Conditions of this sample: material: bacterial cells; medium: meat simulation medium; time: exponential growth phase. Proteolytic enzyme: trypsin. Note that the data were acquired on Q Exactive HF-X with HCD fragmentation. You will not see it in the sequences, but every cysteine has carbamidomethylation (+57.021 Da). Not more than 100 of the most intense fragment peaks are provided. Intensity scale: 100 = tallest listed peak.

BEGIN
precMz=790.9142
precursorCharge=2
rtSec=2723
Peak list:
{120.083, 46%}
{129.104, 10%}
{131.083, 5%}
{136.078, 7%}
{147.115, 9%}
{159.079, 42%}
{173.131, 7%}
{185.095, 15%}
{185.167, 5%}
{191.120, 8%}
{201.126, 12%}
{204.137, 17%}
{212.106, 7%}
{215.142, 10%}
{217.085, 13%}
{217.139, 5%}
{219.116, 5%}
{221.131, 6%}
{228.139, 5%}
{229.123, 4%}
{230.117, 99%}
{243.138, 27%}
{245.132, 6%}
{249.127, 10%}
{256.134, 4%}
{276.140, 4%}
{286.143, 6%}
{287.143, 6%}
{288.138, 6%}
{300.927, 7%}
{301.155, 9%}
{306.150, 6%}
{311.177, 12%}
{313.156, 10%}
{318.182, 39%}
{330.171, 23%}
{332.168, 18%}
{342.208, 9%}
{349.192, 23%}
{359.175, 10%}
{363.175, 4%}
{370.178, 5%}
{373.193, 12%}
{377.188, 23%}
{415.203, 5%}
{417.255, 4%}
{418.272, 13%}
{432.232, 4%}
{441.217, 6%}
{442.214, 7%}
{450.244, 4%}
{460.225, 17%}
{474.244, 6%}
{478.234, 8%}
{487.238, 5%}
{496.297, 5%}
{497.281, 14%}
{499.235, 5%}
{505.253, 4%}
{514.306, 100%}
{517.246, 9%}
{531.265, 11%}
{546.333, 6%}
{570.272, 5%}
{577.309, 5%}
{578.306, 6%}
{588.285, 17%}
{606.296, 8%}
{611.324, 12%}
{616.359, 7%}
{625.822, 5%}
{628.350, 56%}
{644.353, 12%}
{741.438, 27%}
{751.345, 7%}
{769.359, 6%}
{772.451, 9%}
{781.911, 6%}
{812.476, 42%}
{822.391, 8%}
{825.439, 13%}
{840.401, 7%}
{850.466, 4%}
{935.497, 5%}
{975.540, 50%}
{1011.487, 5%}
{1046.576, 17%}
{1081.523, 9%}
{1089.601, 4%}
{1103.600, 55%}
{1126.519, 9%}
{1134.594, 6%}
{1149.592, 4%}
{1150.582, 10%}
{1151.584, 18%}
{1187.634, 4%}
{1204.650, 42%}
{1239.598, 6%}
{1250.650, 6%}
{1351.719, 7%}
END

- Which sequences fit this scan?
  - TGAFTGAYAINPVNGK: probable

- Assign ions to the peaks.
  {"immonium F": 120.083, "y(1)-H2O+": 129.104, "a(2)+": 131.083, "immonium Y": 136.078, "y(1)+": 147.115, "b(2)+": 159.079, "internal AF-CO": 191.120, "y(2)+": 204.137, "b(3)-H2O+": 212.106, "internal AF": 219.116, "internal FT-CO": 221.131, "internal IN": 228.139, "b(3)+": 230.117, "internal FT": 249.127, "internal GAF": 276.140, "internal FTG-H2O": 288.138, "y(3)-NH3+": 301.155, "internal FTG": 306.150, "internal NPV": 311.177, "y(3)+": 318.182, "a(4)+": 349.192, "b(4)-H2O+": 359.175, "internal GAYA": 363.175, "b(4)+": 377.188, "y(4)+": 417.255, "a(5)+": 450.244, "b(5)-H2O+": 460.225, "b(5)+": 478.234, "y(5)-NH3+": 497.281, "y(5)+": 514.306, "b(6)-H2O+": 517.246, "a(7)+": 578.306, "b(7)-H2O+": 588.285, "b(7)+": 606.296, "y(6)-NH3+": 611.324, "y(6)+": 628.350, "y(7)+": 741.438, "b(8)+": 769.359, "prec-H2O++": 781.911, "y(8)+": 812.476, "b(9)-H2O+": 822.391, "b(9)+": 840.401, "y(9)+": 975.540, "y(10)+": 1046.576, "y(11)+": 1103.600, "y(12)-NH3+": 1187.634, "y(12)+": 1204.650, "y(13)+": 1351.719}

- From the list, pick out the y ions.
  y1, y2, y3, y4, y5, y6, y7, y8, y9, y10, y11, y12 and y13.

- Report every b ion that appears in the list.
  b2, b3, b4, b5, b7, b8 and b9.